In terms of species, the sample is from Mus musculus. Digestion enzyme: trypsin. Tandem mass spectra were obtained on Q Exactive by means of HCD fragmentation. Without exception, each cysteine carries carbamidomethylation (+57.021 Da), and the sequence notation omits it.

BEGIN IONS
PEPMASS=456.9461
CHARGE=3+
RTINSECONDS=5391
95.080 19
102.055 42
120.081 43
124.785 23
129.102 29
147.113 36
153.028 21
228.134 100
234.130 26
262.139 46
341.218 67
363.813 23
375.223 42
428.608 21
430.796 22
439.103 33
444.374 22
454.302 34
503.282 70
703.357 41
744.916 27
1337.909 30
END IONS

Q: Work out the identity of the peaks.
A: 147.113 [y1 +K], 262.139 [y2 +D], 375.223 [y3 +I], 503.282 [y5 +GA], 703.357 [y7 +AE], 228.134 [b2 +LN], 341.218 [b3 +I], 454.302 [b4 +I], 129.102 [y1-H2O], 102.055 [immonium E]

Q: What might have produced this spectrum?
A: LNIIIVAEGAIDK (very strong, 99%)